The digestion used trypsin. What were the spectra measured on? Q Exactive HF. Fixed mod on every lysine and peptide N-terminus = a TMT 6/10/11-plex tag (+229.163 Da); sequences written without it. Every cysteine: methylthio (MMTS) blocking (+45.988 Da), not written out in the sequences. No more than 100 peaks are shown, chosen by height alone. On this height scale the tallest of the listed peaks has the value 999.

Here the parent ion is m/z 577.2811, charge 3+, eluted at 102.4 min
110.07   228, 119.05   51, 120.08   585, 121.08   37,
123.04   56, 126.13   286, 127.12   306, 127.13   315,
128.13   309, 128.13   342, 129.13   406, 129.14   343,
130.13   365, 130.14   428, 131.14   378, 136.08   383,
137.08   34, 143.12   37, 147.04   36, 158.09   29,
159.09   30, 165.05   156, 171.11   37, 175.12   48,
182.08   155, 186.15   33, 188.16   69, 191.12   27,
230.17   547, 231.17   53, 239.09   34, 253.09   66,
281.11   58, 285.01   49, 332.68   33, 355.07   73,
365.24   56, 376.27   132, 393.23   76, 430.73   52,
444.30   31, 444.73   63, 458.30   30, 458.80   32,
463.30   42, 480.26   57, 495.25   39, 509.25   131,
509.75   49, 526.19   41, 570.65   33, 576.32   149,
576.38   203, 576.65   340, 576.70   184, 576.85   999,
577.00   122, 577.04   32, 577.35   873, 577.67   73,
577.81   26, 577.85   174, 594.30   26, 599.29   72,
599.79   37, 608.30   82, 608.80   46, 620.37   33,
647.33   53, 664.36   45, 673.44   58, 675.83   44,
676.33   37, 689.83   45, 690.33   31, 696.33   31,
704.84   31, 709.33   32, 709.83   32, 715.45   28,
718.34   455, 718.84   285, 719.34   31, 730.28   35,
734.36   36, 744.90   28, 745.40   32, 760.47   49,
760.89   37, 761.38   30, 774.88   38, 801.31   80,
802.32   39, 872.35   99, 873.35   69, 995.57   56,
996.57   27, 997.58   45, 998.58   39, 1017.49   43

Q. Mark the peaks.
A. 110.07 immonium H, 126.13 tag reporter, 127.12 tag reporter, 127.13 tag reporter, 128.13 tag reporter, 128.13 tag reporter, 129.13 tag reporter, 129.14 tag reporter, 130.13 tag reporter, 130.14 tag reporter, 131.14 tag reporter, 136.08 immonium Y, 137.08 immonium Y 13C, 182.08 y1, 230.17 tag ion, 231.17 tag ion 13C, 332.68 b3++, 365.24 a1, 393.23 b1, 444.73 b5++, 509.25 b6++, 509.75 b6++ 13C, 599.29 b8-H2O++, 599.79 b8-H2O++ 13C, 608.30 b8++, 608.80 b8++ 13C, 647.33 b3-NH3, 664.36 b3, 689.83 b9++, 690.33 b9++ 13C, 709.33 b10-H2O++, 709.83 b10-H2O++ 13C, 718.34 b10++, 718.84 b10++ 13C, 719.34 b10++ 13C2, 734.36 b4-NH3, 774.88 b11++, 1017.49 b6

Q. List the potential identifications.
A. YRDSHEPTYGIY
Confidence: almost certain, 99%

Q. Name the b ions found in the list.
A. b1, b3, b5, b6, b8, b9, b10 and b11.

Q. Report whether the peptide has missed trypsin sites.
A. n = 1; after R2.

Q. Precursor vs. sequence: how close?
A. Expected m/z 577.2843; deviation -5.5 ppm.

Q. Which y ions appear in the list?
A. y1.